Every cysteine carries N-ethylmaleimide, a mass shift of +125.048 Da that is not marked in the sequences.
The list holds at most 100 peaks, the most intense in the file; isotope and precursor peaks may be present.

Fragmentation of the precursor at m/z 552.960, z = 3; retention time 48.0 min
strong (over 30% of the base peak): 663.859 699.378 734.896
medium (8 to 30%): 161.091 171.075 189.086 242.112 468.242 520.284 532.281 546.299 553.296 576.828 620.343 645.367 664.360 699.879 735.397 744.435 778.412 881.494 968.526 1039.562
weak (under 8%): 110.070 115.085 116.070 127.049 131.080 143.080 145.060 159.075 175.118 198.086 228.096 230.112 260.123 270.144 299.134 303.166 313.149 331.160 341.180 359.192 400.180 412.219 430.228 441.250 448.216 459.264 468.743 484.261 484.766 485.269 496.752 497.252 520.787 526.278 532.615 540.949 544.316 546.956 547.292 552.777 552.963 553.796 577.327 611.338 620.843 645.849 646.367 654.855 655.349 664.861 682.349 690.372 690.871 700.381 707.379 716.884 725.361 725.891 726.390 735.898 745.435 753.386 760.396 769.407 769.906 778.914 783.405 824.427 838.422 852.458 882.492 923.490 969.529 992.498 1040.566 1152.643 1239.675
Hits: {"TSAASSLASHVVSNGLR": "99%"}
Elemental formula: C68H117N23O25 | Calculated mass: 1655.8591 Da | Matched intensity: 85% | Bonds covered: 14 of 16 | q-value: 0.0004 | Residues whose order the peaks leave open: N14-L16
Peak identities:
| m/z | ion |
|---|---|
| 734.896 | y15++ |
| 663.859 | y13++ |
| 699.378 | y14++ |
| 735.397 | y15++ isotope |
| 161.091 | a2 |
| 778.412 | y16++ |
| 620.343 | y12++ |
| 189.086 | b2 |
| 242.112 | b3-H2O |
| 645.367 | y6 |
| 699.879 | y14++ isotope |
| 664.360 | y13++ isotope |
| 171.075 | b2-H2O |
| 744.435 | y7 |
| 968.526 | y9 |
| 1039.562 | y10 |
| 546.299 | y5 |
| 881.494 | y8 |
| 576.828 | y11++ |
| 520.284 | y10++ |
| 778.914 | y16++ isotope |
| 260.123 | b3 |
| 725.891 | y15-H2O++ |
| 143.080 | int AA |
| 769.407 | y16-H2O++ |
| 690.372 | y14-H2O++ |
| 484.766 | y9++ |
| 546.956 | precursor-H2O+++ |
| 441.250 | y8++ |
| 620.843 | y12++ isotope |
| 654.855 | y13-H2O++ |
| 331.160 | b4 |
| 726.390 | y15-H2O++ isotope |
| 131.080 | int SA-CO |
| 547.292 | precursor-H2O+++ isotope |
| 735.898 | y15++ 2nd isotope |
| 159.075 | int SA |
| 552.963 | precursor+++ |
| 646.367 | y6 isotope |
| 1040.566 | y10 isotope |
| 230.112 | int SAA |
| 175.118 | y1 |
| 745.435 | y7 isotope |
| 577.327 | y11++ isotope |
| 969.529 | y9 isotope |
| 882.492 | y8 isotope |
| 690.871 | y14-H2O++ isotope |
| 700.381 | y14++ 2nd isotope |
| 520.787 | y10++ isotope |
| 1152.643 | y11 |
| 115.085 | int AA-CO |
| 769.906 | y16-H2O++ isotope |
| 303.166 | a4 |
| 313.149 | b4-H2O |
| 664.861 | y13++ 2nd isotope |
| 110.070 | immonium H |
| 459.264 | y4 |
| 611.338 | y12-H2O++ |
| 359.192 | int ASSL |
| 400.180 | b5-H2O |
| 485.269 | y9++ isotope |
| 1239.675 | y12 |
| 448.216 | b10-H2O++ |

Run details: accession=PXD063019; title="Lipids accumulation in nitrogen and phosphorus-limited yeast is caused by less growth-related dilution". The study covers Yarrowia lipolytica and Rhodotorula toruloides. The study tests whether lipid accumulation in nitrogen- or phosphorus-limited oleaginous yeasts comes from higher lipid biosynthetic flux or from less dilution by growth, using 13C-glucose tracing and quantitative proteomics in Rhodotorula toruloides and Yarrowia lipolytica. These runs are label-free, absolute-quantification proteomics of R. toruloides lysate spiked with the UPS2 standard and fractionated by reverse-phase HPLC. Sample conditions: strain: IFO0880; material: cells; method: label-free data-dependent acquisition, Orbitrap Fusion Lumos. Proteins were subjected to digestion with trypsin. How were the ions fragmented? By HCD.